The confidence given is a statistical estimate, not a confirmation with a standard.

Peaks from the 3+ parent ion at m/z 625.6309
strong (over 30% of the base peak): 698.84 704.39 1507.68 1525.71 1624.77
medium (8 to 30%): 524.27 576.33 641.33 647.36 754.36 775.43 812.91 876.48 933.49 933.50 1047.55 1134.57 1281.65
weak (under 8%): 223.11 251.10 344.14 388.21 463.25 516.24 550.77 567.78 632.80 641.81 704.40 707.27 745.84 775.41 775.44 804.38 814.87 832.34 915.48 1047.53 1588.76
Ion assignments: 463.25 [y3+ +C[Carbamidomethyl]KR], 576.33 [y4+ +L], 647.36 [y5+ +A], 704.39 [y6+ +G], 775.43 [y7+ +A], 388.21 [y7++], 876.48 [y8+ +T], 933.50 [y9+ +G], 1047.53 [y10+ +N], 524.27 [y10++], 1134.57 [y11+ +S], 567.78 [y11++], 1281.65 [y12+ +F], 641.33 [y12++], 698.84 [y13++ +D], 1525.71 [y14+ +E], 1624.77 [y15+ +V], 812.91 [y15++], 251.10 [b2+ +SY], 915.48 [y9-H2O+], 632.80 [y12-NH3++], 1507.68 [y14-H2O+], 754.36 [y14-H2O++], 804.38 [y15-NH3++], 223.11 [a2+], 344.14 [int VED]
Suggested sequence: SYVEDFSNGTAGALC[Carbamidomethyl]KR, very high
Chemical formula: C79H123N23O28S | Theoretical neutral mass: 1873.8629 Da | Bond coverage: 13 of 16 | Source protein: Capsid and scaffold protein (A0A6M4B771)

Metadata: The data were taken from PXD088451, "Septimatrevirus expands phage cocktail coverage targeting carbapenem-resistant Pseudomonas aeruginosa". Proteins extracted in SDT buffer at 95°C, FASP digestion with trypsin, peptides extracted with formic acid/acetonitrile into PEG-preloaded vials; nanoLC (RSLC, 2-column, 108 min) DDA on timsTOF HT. Digestion enzyme: trypsin. Recorded on timsTOF HT.